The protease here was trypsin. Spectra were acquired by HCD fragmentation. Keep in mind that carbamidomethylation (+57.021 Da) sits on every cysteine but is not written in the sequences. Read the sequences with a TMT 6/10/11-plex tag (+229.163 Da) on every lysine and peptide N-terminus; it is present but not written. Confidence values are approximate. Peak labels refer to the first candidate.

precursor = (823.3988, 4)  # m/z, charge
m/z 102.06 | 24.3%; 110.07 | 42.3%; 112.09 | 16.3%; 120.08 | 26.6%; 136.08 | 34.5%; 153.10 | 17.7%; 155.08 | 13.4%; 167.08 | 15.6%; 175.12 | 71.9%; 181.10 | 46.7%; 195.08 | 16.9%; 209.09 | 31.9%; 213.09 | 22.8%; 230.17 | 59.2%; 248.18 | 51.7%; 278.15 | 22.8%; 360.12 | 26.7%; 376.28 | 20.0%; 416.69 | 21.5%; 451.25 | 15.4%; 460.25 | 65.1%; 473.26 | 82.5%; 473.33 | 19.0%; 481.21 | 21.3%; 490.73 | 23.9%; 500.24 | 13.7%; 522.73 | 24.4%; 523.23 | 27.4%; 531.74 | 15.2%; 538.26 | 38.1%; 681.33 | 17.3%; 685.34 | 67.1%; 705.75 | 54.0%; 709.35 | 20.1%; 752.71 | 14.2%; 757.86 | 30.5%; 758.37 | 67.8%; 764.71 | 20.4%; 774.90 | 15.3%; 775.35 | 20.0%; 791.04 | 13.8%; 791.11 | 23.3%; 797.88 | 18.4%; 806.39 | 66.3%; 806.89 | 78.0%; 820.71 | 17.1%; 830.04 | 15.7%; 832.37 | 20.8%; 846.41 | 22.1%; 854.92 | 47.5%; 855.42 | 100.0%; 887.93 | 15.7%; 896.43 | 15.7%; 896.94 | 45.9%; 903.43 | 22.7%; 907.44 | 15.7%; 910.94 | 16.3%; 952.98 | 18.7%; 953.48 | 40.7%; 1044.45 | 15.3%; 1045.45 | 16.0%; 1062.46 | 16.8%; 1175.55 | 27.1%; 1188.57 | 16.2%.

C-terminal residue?
R, arginine.

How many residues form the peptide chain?
29 residues.

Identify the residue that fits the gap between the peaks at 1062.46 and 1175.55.
Measured gap 113.09 versus residue mass 113.08: a match to leucine or isoleucine (L/I).

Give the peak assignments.
mz,ion
175.12,y1 +R
903.43,y8
1188.57,y11 +GLD
757.86,y15++
806.39,y16++ +P
854.92,y17++ +P
473.26,b3 +GGE
685.34,b5 +PD
832.37,b6 +M(+15.99)
1062.46,b8 +ET
1175.55,b9 +L
797.88,y16-NH3++
846.41,y17-NH3++
896.43,y18-H3PO4++
952.98,y19-H3PO4++
1044.45,b8-H2O
360.12,internal PDM(+15.99)
102.06,immonium E
112.09,immonium R-NH3
230.17,intact tag
806.89,y16++ M+1
953.48,y19-H3PO4++ M+1
1045.45,b8-H2O M+1

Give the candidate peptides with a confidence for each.
GGEPDM(+15.99)ETLILT(+79.97)PPPGTAGLDEEGEAGRR
Estimated confidence: 0.99